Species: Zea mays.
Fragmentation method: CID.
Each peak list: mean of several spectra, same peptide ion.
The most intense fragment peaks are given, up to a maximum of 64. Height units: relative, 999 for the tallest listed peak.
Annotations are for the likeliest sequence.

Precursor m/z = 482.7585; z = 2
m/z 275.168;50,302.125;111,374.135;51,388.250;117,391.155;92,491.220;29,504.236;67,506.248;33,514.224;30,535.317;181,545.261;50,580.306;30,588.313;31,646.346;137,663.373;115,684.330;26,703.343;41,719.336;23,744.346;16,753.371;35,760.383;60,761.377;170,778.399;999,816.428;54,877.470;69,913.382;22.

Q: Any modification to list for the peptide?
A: No.

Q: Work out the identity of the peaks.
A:
275.17  y(2) +QK
388.25  y(3) +L
535.32  y(4) +F
663.37  y(5) +Q
778.40  y(6) +D
877.47  y(7) +V
646.35  y(5)-NH3
760.38  y(6)-H2O
761.38  y(6)-NH3
391.16  int(DQF)
504.24  int(DQFL)

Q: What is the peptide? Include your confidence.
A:
  SVDQFLQK: 99%

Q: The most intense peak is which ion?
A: Ion y(6) is the peak at m/z 778.399: the last 6 residues (DQFLQK), charge 1+.

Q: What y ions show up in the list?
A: y2, y3, y4, y5, y6 and y7.